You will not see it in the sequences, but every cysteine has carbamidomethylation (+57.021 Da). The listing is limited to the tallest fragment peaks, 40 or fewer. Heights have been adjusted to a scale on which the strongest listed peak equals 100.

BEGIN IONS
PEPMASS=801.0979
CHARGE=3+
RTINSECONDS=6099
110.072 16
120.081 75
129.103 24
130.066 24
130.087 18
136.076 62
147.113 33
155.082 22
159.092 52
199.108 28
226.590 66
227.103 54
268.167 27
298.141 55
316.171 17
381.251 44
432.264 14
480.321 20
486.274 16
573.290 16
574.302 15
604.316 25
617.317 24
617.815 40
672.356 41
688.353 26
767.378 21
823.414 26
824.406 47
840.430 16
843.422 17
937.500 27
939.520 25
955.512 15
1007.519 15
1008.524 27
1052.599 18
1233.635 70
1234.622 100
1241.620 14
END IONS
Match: WAMLAVP(ox)GILVPEALGYGN(deam)WVK, 70%; WAM(ox)LAVPGILVPEALGYGN(deam)WVK, 15%
Localization is not certain.
Measured neutral mass: 2400.272 Da
Fragment annotation for the first candidate:
* 147.113 = y1
* 432.264 = y3
* 604.316 = y5
* 767.378 = y6
* 824.406 = y7
* 1008.524 = y9
* 1234.622 = y11
* 617.815 = y11++
* 573.290 = b5
* 672.356 = b6
* 955.512 = b9
* 129.103 = y1-H2O
* 130.087 = y1-NH3
* 937.500 = b9-H2O
* 199.108 = int(PE-CO)
* 227.103 = int(PE)
* 298.141 = int(PEA)
* 316.171 = int(AML)
* 136.076 = immonium Y
* 159.092 = immonium W

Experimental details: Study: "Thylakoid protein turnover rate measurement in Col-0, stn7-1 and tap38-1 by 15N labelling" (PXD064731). Organism(s): Arabidopsis thaliana. Sample conditions: strain: Col-0; genotype: wild type; treatment: 15N metabolic labelling. Proteins were cut into peptides with trypsin. Fragmentation: HCD; instrument: Orbitrap Exploris 240.